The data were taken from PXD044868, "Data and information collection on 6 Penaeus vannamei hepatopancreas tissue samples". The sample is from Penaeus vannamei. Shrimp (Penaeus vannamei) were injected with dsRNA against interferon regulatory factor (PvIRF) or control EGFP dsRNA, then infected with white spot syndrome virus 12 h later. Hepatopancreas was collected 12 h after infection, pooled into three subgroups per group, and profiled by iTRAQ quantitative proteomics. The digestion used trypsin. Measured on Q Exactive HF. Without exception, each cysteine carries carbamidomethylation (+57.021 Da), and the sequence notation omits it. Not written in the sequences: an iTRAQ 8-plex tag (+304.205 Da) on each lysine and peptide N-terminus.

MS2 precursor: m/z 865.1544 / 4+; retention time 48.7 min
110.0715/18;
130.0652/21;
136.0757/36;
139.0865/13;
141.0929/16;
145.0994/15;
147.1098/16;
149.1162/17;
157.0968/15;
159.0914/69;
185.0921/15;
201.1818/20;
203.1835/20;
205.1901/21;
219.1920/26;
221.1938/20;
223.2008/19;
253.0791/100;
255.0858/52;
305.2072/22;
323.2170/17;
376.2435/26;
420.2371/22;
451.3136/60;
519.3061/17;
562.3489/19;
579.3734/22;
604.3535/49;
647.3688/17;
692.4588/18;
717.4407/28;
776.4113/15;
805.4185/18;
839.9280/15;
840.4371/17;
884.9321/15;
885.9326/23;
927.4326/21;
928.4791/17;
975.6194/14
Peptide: DVQEM(ox)AEGSEDDGFWSALGGQADYQK, 60%; something unlisted, 40%
Neutral mass: 3456.588 Da
Identified fragments:
136.08 immonium Y
159.09 immonium W
420.24 b1
451.31 y1
519.31 b2
562.35 y2-NH3
579.37 y2
647.37 b3
776.41 b4
805.42 y12-H2O^2+
840.44 y4-NH3